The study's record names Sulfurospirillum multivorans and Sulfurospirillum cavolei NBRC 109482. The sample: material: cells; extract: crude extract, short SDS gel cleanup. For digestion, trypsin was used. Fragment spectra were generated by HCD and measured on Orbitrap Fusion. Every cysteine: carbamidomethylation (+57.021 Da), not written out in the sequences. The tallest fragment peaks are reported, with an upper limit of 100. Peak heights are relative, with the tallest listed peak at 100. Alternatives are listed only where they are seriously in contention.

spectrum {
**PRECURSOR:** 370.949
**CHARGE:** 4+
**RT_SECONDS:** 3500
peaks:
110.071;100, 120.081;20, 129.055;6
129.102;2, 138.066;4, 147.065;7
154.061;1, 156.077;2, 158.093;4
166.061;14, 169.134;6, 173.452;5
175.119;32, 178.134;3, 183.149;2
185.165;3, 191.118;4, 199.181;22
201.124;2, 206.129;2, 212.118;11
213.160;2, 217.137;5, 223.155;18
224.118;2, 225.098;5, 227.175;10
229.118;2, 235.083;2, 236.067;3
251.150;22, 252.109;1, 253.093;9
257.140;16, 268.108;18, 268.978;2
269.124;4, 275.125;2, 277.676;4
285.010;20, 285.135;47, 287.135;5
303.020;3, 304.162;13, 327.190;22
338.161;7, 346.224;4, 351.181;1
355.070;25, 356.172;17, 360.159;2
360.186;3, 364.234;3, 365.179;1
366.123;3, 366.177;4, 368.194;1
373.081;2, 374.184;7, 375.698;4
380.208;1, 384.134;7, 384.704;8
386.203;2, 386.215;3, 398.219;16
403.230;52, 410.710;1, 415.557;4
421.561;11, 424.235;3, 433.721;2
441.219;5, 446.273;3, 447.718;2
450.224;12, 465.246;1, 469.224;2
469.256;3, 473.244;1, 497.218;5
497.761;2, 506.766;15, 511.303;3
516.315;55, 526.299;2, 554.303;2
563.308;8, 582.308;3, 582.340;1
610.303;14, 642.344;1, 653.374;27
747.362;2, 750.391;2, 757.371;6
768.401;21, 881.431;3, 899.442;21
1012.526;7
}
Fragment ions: y1 = 175.119, y2 = 304.162, y3 = 403.230, y4 = 516.315, y5 = 653.374, y5++ = 327.190, y6 = 768.401, y6++ = 384.704, y7 = 899.442, y7++ = 450.224, y8 = 1012.526, y8++ = 506.766, y9++ = 563.308, y10+++ = 421.561, b3 = 356.172, b4 = 469.256, b5 = 582.340, b9+++ = 360.186, y1-NH3 = 158.093, y2-NH3 = 287.135, y3-NH3 = 386.203, y6-H2O = 750.391, y6-H2O++ = 375.698, y7-H2O = 881.431, y7-H2O++ = 441.219, y8-H2O++ = 497.761, y9-H2O++ = 554.303, b3-H2O = 338.161, a2 = 191.118, int. LV-CO = 185.165, int. LL-CO = 199.181, int. VE-CO = 201.124, int. LV = 213.160, int. HL-CO = 223.155, int. DH-CO = 225.098, int. LL = 227.175, int. VE = 229.118, int. HL = 251.150, int. DH = 253.093, int. FH-CO = 257.140, int. FH = 285.135, int. LMD = 360.159, int. HLL = 364.234, int. DHL = 366.177, int. MDH = 384.134, int. FHL = 398.219, int. DHLV = 465.246, int. LLMD = 473.244, int. LMDH = 497.218, int. FHLL = 511.303, imm H = 110.071, imm F = 120.081
Assignment: AFHLLMDHLVER
Est. probability: 99%
Other candidates: none in contention
Mods: none
Formula: C67H105N19O17S
Theoretical neutral mass: 1479.7657 Da
Backbone bonds with an ion: 10 of 11
Protein: Adenine phosphoribosyltransferase (apt, A0AA86AMH7)
Location: 41-52
Species: Sulfurospirillum multivorans
Precursor neutral mass: 1479.767 Da
Residues the ladder does not order: A1-F2